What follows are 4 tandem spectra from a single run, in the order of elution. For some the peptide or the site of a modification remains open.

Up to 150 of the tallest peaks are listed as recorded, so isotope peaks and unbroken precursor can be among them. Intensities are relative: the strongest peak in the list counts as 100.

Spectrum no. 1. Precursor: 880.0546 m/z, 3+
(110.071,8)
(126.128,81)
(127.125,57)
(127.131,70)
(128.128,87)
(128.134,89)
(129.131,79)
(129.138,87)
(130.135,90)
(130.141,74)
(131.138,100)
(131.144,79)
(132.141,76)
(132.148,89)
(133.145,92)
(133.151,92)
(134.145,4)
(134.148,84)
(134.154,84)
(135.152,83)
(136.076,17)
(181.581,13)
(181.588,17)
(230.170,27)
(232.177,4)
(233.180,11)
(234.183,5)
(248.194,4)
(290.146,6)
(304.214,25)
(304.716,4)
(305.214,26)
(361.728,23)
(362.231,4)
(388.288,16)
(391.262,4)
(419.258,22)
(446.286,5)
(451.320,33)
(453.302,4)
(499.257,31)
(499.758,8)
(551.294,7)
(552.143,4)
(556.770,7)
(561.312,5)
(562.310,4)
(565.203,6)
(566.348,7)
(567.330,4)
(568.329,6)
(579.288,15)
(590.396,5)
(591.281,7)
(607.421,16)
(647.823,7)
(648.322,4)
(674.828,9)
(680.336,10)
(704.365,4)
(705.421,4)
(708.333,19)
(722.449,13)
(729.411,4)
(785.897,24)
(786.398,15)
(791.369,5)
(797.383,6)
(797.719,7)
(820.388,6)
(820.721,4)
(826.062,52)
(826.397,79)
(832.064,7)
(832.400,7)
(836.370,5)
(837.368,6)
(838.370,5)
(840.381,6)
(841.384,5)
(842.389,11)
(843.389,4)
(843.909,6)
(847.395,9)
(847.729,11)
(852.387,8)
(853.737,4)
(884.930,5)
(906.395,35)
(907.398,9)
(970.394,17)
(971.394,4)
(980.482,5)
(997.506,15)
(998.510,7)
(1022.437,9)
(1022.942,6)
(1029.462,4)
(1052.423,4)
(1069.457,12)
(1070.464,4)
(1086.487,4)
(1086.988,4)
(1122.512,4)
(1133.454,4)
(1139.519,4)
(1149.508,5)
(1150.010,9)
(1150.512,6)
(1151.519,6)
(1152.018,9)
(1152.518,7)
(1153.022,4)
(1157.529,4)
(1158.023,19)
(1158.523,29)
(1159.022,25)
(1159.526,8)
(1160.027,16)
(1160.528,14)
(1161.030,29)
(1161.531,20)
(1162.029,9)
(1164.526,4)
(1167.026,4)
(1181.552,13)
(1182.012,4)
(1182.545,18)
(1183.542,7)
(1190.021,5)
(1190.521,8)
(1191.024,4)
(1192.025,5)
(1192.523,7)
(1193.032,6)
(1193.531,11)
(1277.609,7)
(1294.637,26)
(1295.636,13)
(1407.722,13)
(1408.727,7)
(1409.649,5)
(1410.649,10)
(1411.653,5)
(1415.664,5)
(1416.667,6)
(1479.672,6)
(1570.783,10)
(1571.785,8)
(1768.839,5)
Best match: (+304.21)-NC(+57.02)EM(+15.99)DYLLS(+79.97)DC(+57.02)DDRK(+304.21)
Reliability: very strong, 99%
Protein: Ribosome quality control complex subunit 2 (PF3D7_1202600, A0A144A0J9)
Location: 576-590
Species: Plasmodium falciparum
Measured neutral mass: 2637.142 Da
Order not fixed by the main ion series: M4-D5, L7-S9, C11-D12
Fragment assignments: 131.138 tag reporter; 133.151 tag reporter; 133.145 tag reporter; 130.135 tag reporter; 128.134 tag reporter; 132.148 tag reporter; 128.128 tag reporter; 129.138 tag reporter; 134.154 tag reporter; 134.148 tag reporter; 135.152 tag reporter; 126.128 tag reporter; 129.131 tag reporter; 131.144 tag reporter; 132.141 tag reporter; 130.141 tag reporter; 127.131 tag reporter; 127.125 tag reporter; 906.395 b5-CH4SO; 451.320 y1; 499.257 y5^2; 1294.637 y8-H3PO4; 305.214 cleaved tag; 304.214 y2^2; 785.897 y10-H3PO4^2; 361.728 y3^2; 419.258 b1; 708.333 b3; 1182.545 b7-CH4SO; 136.076 Imm-Y; 970.394 b5; 607.421 y2; 786.398 y10-H3PO4^2 iso1; 579.288 b2; 997.506 y5; 722.449 y3; 1181.552 y7-H3PO4; 1407.722 y9-H3PO4; 1295.636 y8-H3PO4 iso1; 1069.457 b6-CH4SO; 847.729 parent-H3PO4^3 iso1; 1570.783 y10-H3PO4; 680.336 a3; 847.395 parent-H3PO4^3; 907.398 b5-CH4SO iso1; 499.758 y5^2 iso1; 1571.785 y10-H3PO4 iso1; 556.770 y6^2; 647.823 y8-H3PO4^2; 591.281 y7-H3PO4^2; 1183.542 b7-CH4SO iso1; 551.294 a2; 998.510 y5 iso1; 1408.727 y9-H3PO4 iso1; 590.396 y2-NH3; 791.369 b4-CH4SO; 980.482 y5-NH3; 704.365 y9-H3PO4^2; 1133.454 b6; 1070.464 b6-CH4SO iso1; 134.145 tag reporter; 552.143 int(C(+57.02)EM(+15.99)D); 391.262 a1; 648.322 y8-H3PO4^2 iso1; 362.231 y3^2 iso1; 304.716 y2^2 iso1; 971.394 b5 iso1; 705.421 y3-NH3

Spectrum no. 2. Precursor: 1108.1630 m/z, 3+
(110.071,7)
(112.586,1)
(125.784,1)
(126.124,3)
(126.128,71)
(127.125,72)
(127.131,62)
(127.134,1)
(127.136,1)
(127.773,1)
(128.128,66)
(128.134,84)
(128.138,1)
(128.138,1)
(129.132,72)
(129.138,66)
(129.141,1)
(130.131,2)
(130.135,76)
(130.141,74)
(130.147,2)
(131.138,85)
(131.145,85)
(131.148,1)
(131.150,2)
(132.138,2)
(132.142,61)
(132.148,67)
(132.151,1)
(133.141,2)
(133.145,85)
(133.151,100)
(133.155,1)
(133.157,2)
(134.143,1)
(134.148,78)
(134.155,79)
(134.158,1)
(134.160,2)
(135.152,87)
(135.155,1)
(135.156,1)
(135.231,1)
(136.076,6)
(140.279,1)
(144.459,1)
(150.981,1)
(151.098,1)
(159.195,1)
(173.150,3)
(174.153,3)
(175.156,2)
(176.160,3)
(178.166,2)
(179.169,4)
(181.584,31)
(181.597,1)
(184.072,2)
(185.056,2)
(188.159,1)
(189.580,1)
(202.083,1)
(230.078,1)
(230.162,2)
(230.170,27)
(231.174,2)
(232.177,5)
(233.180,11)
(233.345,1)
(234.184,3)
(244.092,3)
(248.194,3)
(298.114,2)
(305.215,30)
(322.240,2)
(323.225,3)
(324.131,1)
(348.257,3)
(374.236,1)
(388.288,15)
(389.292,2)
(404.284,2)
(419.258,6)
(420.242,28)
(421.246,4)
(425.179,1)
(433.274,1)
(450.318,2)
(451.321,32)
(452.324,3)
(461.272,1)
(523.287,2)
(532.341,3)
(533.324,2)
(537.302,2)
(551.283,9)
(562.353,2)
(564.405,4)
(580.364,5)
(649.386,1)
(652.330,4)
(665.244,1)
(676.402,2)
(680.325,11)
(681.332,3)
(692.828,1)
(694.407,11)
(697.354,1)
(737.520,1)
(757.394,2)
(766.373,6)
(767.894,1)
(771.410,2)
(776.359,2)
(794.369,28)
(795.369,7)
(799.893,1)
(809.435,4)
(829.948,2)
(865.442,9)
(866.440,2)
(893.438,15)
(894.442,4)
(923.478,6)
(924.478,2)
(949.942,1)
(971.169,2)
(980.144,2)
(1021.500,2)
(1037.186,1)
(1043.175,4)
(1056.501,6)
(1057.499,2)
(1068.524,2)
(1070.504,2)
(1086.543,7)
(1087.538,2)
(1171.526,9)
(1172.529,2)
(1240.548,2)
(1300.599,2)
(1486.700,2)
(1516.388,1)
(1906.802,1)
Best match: (+304.21)-DMENVYDS(+79.97)NNS(+79.97)AK(+304.21)YNDNEK(+304.21)
Reliability: very strong, 99%
Protein: Chloroquine resistance marker protein (PF3D7_1343800, C0H5G6)
Location: 5744-5762
Species: Plasmodium falciparum
Measured neutral mass: 3321.467 Da
Order not fixed by the main ion series: S8-K13
Fragment assignments: 133.151 tag reporter; 135.152 tag reporter; 133.145 tag reporter; 131.145 tag reporter; 131.138 tag reporter; 128.134 tag reporter; 134.155 tag reporter; 134.148 tag reporter; 130.135 tag reporter; 130.141 tag reporter; 129.132 tag reporter; 127.125 tag reporter; 126.128 tag reporter; 132.148 tag reporter; 128.128 tag reporter; 129.138 tag reporter; 127.131 tag reporter; 132.142 tag reporter; 451.321 y1; 305.215 cleaved tag; 794.369 b4; 420.242 b1; 893.438 b5; 694.407 y3; 680.325 b3; 551.283 b2; 865.442 a5; 1171.526 b7; 795.369 b4 iso1; 1086.543 y6; 1056.501 b6; 923.478 y5; 766.373 a4; 136.076 Imm-Y; 580.364 y2; 652.330 a3; 894.442 b5 iso1; 809.435 y4; 421.246 b1 iso1; 452.324 y1 iso1; 126.124 tag reporter; 681.332 b3 iso1; 244.092 int(EN); 132.138 tag reporter; 130.131 tag reporter; 523.287 a2; 1068.524 y6-H2O; 133.141 tag reporter; 1087.538 y6 iso1; 924.478 y5 iso1; 134.160 tag reporter; 1240.548 b8-H3PO4; 1172.529 b7 iso1; 562.353 y2-H2O; 130.147 tag reporter; 829.948 y9-H3PO4^2; 1057.499 b6 iso1; 133.157 tag reporter; 866.440 a5 iso1; 131.150 tag reporter; 676.402 y3-H2O; 776.359 b4-H2O; 133.155 tag reporter; 134.143 tag reporter; 202.083 int(ND-CO); 127.136 tag reporter; 128.138 tag reporter; 131.148 tag reporter; 135.155 tag reporter; 129.141 tag reporter; 230.078 int(ND); 135.156 tag reporter; 134.158 tag reporter; 132.151 tag reporter; 127.134 tag reporter; 128.138 tag reporter

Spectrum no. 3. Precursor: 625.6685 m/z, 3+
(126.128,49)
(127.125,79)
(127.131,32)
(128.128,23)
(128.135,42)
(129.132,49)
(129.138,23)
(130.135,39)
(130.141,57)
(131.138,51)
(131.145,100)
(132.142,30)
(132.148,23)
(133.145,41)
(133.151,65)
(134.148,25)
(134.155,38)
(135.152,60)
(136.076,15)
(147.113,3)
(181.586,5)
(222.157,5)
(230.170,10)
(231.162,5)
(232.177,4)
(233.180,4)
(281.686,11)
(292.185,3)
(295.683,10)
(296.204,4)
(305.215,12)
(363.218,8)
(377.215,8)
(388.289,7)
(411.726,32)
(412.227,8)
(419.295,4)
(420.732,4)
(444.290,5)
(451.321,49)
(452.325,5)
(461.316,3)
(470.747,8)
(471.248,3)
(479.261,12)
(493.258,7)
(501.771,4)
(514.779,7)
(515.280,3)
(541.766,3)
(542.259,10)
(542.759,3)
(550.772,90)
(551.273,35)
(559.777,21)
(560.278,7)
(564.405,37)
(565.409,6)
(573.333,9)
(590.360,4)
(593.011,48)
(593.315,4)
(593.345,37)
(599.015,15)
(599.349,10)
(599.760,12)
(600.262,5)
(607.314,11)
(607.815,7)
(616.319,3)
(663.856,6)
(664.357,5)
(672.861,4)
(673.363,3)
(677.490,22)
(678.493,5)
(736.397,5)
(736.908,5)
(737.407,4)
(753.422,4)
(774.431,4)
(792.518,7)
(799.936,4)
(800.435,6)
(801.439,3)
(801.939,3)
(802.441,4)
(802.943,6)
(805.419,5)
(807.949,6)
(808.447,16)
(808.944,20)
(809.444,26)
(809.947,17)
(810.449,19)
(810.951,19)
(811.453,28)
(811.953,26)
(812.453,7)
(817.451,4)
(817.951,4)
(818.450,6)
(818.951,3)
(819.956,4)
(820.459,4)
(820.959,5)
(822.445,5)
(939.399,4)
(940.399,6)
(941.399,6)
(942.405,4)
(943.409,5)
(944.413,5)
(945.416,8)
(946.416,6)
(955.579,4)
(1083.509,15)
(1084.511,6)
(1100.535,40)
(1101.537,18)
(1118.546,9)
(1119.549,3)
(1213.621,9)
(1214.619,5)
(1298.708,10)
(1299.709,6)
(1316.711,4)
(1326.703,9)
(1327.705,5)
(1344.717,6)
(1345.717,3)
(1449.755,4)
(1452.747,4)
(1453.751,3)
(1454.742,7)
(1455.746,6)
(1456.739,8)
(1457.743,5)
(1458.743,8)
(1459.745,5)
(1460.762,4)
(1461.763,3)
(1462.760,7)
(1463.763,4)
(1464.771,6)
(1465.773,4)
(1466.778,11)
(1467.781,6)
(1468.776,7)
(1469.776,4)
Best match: (+304.21)-REYS(+79.97)YDILK(+304.21)
Reliability: very strong, 99%
Protein: Bromodomain protein, putative (PF3D7_1475600, Q8IK82)
Location: 340-348
Species: Plasmodium falciparum
Measured neutral mass: 1873.984 Da
Order not fixed by the main ion series: none
Fragment assignments: 131.145 tag reporter; 550.772 b6-H3PO4^2; 127.125 tag reporter; 133.151 tag reporter; 135.152 tag reporter; 130.141 tag reporter; 131.138 tag reporter; 451.321 y1; 129.132 tag reporter; 126.128 tag reporter; 593.011 parent-H3PO4^3; 128.135 tag reporter; 133.145 tag reporter; 1100.535 b6-H3PO4; 130.135 tag reporter; 134.155 tag reporter; 593.345 parent-H3PO4^3 iso1; 564.405 y2; 551.273 b6-H3PO4^2 iso1; 127.131 tag reporter; 411.726 b4-H3PO4^2; 132.142 tag reporter; 134.148 tag reporter; 128.128 tag reporter; 129.138 tag reporter; 132.148 tag reporter; 677.490 y3; 1101.537 b6-H3PO4 iso1; 136.076 Imm-Y; 305.215 cleaved tag; 599.760 b6^2; 607.314 b7-H3PO4^2; 295.683 b2^2; 573.333 b2-NH3; 1213.621 b7-H3PO4; 1326.703 b8-H3PO4; 412.227 b4-H3PO4^2 iso1; 377.215 b3^2; 792.518 y4; 493.258 b5-H3PO4^2; 607.815 b7-H3PO4^2 iso1; 663.856 b8-H3PO4^2; 565.409 y2 iso1; 452.325 y1 iso1; 822.445 b4-H3PO4; 1214.619 b7-H3PO4 iso1; 231.162 b1^2; 1327.705 b8-H3PO4 iso1; 600.262 b6^2 iso1; 664.357 b8-H3PO4^2 iso1; 736.397 b3-NH3; 678.493 y3 iso1; 955.579 y5; 1316.711 y8-H3PO4; 753.422 b3; 737.407 b3-NH3 iso1; 590.360 b2; 461.316 b1

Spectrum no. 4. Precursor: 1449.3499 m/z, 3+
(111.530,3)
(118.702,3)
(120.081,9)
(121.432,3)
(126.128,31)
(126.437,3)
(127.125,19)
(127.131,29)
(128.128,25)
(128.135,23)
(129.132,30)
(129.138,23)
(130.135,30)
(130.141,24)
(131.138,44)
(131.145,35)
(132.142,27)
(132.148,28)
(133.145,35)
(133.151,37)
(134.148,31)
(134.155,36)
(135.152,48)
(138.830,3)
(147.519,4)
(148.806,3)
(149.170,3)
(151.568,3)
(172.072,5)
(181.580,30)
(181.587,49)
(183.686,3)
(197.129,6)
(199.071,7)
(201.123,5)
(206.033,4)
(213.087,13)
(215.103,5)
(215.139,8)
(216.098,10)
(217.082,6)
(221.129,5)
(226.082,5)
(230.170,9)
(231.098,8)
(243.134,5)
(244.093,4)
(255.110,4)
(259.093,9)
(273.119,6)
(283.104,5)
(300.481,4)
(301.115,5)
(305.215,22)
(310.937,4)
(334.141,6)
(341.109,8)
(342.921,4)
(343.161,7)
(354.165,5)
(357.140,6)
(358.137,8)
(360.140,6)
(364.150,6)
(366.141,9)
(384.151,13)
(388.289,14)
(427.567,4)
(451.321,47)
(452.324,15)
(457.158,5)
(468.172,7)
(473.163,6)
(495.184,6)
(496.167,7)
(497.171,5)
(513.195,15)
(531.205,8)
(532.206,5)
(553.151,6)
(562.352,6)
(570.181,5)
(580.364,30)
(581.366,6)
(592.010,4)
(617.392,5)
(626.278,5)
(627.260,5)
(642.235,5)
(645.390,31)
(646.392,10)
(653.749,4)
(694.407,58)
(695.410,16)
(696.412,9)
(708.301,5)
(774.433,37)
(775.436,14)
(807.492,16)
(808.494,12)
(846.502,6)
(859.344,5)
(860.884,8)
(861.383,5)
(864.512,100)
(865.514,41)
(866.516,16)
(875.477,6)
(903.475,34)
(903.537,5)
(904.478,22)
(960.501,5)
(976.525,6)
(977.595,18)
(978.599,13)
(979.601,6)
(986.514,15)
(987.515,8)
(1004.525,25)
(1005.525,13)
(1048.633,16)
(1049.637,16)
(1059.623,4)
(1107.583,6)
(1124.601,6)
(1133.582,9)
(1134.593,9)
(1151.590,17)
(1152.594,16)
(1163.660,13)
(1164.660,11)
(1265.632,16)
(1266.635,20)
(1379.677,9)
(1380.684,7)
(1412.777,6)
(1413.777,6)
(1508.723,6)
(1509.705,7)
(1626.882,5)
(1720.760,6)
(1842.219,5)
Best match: (+42.01)-S(+79.97)TK(+304.21)EETFNNENDIEGNTEEIVDTFDALGLNEK(+304.21)
Reliability: weak, 40%
Alternatives: (+42.01)-ST(+79.97)K(+304.21)EETFNNENDIEGNTEEIVDTFDALGLNEK(+304.21) (very weak, 35%); (+42.01)-STK(+304.21)EET(+79.97)FNNENDIEGNTEEIVDTFDALGLNEK(+304.21) (very weak, 20%)
Too few site-determining ions to place the modification firmly.
Protein: RNA helicase (PF3D7_1468700, Q8IKF0)
Location: 2-33
Species: Plasmodium falciparum
Measured neutral mass: 4345.028 Da
Fragment assignments, taking the likeliest candidate: 864.512 y5; 694.407 y3; 135.152 tag reporter; 451.321 y1; 131.138 tag reporter; 865.514 y5 iso1; 774.433 b4-H3PO4; 133.151 tag reporter; 134.155 tag reporter; 131.145 tag reporter; 133.145 tag reporter; 903.475 b5-H3PO4; 645.390 b3-H3PO4; 126.128 tag reporter; 134.148 tag reporter; 129.132 tag reporter; 580.364 y2; 130.135 tag reporter; 127.131 tag reporter; 132.148 tag reporter; 132.142 tag reporter; 128.128 tag reporter; 1004.525 b6-H3PO4; 130.141 tag reporter; 128.135 tag reporter; 129.138 tag reporter; 904.478 b5-H3PO4 iso1; 305.215 cleaved tag; 1266.635 b8-H3PO4 iso1; 127.125 tag reporter; 977.595 y6; 1151.590 b7-H3PO4; 1048.633 y7; 1049.637 y7 iso1; 1265.632 b8-H3PO4; 695.410 y3 iso1; 807.492 y4; 1152.594 b7-H3PO4 iso1; 866.516 y5 iso2; 452.324 y1 iso1; 775.436 b4-H3PO4 iso1; 1163.660 y8; 213.087 b2-H3PO4; 1005.525 b6-H3PO4 iso1; 978.599 y6 iso1; 808.494 y4 iso1; 1164.660 y8 iso1; 646.392 b3-H3PO4 iso1; 216.098 int(NT); 1379.677 b9-H3PO4; 120.081 Imm-F; 696.412 y3 iso2; 259.093 int(EE); 231.098 int(ET); 215.139 int(IE-CO); 358.137 int(NNE); 343.161 int(NDI); 199.071 int(DT-H2O); 1380.684 b9-H3PO4 iso1; 581.366 y2 iso1; 562.352 y2-H2O; 360.140 int(EET); 217.082 int(DT); 334.141 int(FDA); 473.163 int(NEND); 273.119 int(GNT); 979.601 y6 iso2; 364.150 int(DTF); 1508.723 b10-H3PO4; 846.502 y5-H2O; 243.134 int(IE); 283.104 int(EGN-H2O); 226.082 int(NE-H2O); 215.103 int(VD); 301.115 int(EGN); 172.072 int(GN); 244.093 int(NE); 255.110 int(GNT-H2O)

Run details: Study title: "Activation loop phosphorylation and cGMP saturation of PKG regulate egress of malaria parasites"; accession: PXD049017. The sample was sourced from Plasmodium falciparum 3D7. Conditions of this sample: strain: 3D7; material: schizonts; treatment: compound 2 for 2 h then washout for 15 min; extract: phosphopeptides (SMOAC TiO2 and Fe-NTA), high pH reversed-phase fraction; tmt mix: PKG-GFP control, pkg T695A and pkg T695E lines (rapamycin treated), 3 biological x 2 technical replicates; fraction: 4. Protein cleavage by trypsin. Acquisition: HCD on Orbitrap Eclipse.